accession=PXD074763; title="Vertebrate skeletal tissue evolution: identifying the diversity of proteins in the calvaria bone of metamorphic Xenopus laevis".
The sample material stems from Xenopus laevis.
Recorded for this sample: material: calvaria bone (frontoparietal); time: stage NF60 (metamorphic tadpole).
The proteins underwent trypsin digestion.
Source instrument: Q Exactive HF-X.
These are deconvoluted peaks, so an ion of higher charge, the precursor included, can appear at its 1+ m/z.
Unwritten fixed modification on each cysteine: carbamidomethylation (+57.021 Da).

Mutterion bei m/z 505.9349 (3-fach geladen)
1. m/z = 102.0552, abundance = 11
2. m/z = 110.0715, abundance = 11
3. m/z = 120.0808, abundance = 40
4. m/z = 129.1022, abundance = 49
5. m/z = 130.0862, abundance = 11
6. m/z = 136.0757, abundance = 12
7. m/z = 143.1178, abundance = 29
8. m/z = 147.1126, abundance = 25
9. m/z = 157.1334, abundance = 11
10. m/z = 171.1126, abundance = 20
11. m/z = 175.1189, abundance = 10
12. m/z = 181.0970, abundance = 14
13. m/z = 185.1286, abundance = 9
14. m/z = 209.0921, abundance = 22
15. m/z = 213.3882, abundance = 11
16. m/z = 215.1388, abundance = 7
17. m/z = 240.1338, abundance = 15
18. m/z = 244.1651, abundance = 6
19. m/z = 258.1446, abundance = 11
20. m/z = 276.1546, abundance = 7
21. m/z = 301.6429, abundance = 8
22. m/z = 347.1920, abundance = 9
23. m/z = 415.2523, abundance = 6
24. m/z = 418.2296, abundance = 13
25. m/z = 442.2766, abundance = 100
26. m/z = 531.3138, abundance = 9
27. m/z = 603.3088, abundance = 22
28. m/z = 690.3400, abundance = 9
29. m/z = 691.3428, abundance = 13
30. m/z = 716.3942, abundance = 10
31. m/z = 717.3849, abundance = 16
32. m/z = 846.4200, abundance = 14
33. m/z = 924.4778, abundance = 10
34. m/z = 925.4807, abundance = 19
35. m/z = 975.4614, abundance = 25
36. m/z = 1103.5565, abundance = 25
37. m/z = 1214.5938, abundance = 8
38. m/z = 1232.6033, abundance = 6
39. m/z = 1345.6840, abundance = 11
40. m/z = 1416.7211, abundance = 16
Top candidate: VALEKEEADIAAEK
Match probability: 99%
Modifications: none; Calculated monoisotopic mass: 1514.7828 Da; Bond coverage: 11 of 13; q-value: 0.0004
Ion assignments:
147.1126 → y1
276.1546 → y2
347.1920 → y3
418.2296 → y4
531.3138 → y5
846.4200 → y8
975.4614 → y9
1103.5565 → y10
1232.6033 → y11
1345.6840 → y12
1416.7211 → y13
171.1126 → b2
129.1022 → y1-H2O
130.0862 → y1-NH3
258.1446 → y2-H2O
1214.5938 → y11-H2O
143.1178 → a2
102.0552 → imm. E